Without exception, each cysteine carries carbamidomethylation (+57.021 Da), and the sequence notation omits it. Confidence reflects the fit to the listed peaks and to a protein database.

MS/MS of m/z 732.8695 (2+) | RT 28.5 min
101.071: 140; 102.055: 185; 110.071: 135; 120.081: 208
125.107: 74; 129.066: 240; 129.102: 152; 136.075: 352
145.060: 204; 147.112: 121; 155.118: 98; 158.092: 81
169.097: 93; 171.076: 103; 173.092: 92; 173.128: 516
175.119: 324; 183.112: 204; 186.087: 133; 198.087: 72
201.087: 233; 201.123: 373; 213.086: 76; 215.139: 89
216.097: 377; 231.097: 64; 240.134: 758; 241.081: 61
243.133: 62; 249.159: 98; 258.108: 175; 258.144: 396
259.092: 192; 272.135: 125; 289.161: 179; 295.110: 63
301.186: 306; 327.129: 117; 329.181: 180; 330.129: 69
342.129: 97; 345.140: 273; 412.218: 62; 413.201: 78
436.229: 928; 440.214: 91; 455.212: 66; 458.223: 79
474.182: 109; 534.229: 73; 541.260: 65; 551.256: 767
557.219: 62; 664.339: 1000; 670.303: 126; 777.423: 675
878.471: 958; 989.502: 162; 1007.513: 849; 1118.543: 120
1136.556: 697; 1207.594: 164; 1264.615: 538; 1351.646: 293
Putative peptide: LSGAEETLLDFNR
Confidence in the match: 0.99
Modified residues: none; Calculated mass: 1463.7256 Da; Precursor mass error: -0.8 ppm; Intensity explained: 86%; Bonds covered: 12 of 12; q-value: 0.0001; Taxon: Coprothermobacter proteolyticus
Fragment assignments: y5 (664.339); y7 (878.471); y3 (436.229); y8 (1007.513); y4 (551.256); b3-18 (240.134); y9 (1136.556); y6 (777.423); y11 (1264.615); a2 (173.128); b3 (258.144); internal-SGA (216.097); b2 (201.123); y1 (175.119); a4 (301.186); y12 (1351.646); internal-SGAE (345.140); internal-GA (129.066); internal-AE (201.087); F immonium (120.081); b2-18 (183.112); internal-SG (145.060); internal-EE (259.092); E immonium (102.055); b4 (329.181); y2 (289.161); internal-GAE (258.108); y10 (1207.594); y8-18 (989.502); internal-GA-28 (101.071); b7-18 (670.303); y2-17 (272.135); y9-18 (1118.543); internal-AE-28 (173.092); b5-18 (440.214); internal-TL (215.139); y1-17 (158.092); b5 (458.223); internal-ET-18 (213.086); y4-17 (534.229); internal-SGA-18 (198.087); internal-AEE (330.129); internal-ET (231.097); internal-EE-18 (241.081)

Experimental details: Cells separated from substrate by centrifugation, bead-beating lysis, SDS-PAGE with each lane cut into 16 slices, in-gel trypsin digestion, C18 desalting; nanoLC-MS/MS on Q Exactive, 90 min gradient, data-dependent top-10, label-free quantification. The sample: organism: SEM1b microbial consortium (Ruminiclostridium thermocellum, Coprothermobacter proteolyticus, Methanothermobacter thermautotrophicus and others); material: cells from culture; medium: spruce cellulose medium; time: 18 h. The proteins had been digested by trypsin. Instrument and fragmentation method: Q Exactive, HCD.